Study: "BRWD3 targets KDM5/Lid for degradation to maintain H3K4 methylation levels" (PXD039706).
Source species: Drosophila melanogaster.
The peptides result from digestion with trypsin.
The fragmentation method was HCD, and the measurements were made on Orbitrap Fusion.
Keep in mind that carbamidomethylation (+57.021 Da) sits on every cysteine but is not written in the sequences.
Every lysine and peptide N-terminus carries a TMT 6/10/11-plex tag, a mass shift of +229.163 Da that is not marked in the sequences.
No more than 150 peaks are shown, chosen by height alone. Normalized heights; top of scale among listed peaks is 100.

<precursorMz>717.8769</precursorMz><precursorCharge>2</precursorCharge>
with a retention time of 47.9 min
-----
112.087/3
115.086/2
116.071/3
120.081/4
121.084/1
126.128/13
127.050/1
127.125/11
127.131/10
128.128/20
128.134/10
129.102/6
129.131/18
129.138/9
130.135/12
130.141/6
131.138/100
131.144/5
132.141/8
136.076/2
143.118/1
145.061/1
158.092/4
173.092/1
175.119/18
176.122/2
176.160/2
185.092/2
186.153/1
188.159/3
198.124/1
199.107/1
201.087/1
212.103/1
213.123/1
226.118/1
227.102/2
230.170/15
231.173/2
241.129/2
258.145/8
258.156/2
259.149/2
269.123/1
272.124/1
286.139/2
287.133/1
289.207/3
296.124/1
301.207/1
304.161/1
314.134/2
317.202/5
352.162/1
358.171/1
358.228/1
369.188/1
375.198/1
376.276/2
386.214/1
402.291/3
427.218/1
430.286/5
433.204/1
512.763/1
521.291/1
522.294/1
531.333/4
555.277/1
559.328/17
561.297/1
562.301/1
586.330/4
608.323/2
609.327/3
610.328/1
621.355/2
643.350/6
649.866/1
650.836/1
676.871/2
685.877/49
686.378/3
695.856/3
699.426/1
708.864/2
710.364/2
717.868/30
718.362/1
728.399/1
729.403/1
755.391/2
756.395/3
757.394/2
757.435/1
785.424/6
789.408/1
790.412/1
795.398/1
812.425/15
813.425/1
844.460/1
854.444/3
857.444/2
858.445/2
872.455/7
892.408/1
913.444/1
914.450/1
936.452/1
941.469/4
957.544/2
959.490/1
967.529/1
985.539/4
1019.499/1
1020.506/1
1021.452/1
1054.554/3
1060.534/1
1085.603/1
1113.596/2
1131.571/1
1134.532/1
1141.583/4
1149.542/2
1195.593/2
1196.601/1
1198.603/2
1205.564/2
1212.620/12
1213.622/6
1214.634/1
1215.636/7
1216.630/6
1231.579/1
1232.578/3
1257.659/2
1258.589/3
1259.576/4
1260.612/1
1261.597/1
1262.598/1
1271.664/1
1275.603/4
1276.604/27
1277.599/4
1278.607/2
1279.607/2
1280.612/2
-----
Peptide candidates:
- SLEPESLQM(+15.99)R [0.99]
Modifications: oxidation on M9 | Cleavages seen: 8 of 9 | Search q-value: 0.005
Peak assignments: 175.119 y1 | 317.202 b1 | 430.286 b2 | 559.328 b3 | 785.424 b5 | 872.455 b6 | 985.539 b7 | 1113.596 b8 | 158.092 y1-NH3 | 258.156 y2-CH4SO | 386.214 y3-CH4SO | 586.330 y5-CH4SO | 812.425 y7-CH4SO | 941.469 y8-CH4SO | 1054.554 y9-CH4SO | 854.444 b6-H2O | 967.529 b7-H2O | 289.207 a1 | 402.291 a2 | 531.333 a3 | 844.460 a6 | 957.544 a7 | 1085.603 a8 | 685.877 p-CH4SO 2+ | 708.864 p-H2O 2+ | 296.124 internal PES-H2O | 314.134 internal PES | 427.218 internal PESL | 555.277 internal PESLQ | 112.087 Imm-R-NH3 | 230.170 cleaved tag | 126.128 tag reporter | 127.125 tag reporter | 127.131 tag reporter | 128.128 tag reporter | 128.134 tag reporter | 129.131 tag reporter | 129.138 tag reporter | 130.135 tag reporter | 130.141 tag reporter | 131.138 tag reporter | 131.144 tag reporter | 132.141 tag reporter isotope | 176.122 y1 isotope | 231.173 cleaved tag isotope | 686.378 p-CH4SO 2+ isotope | 813.425 y7-CH4SO isotope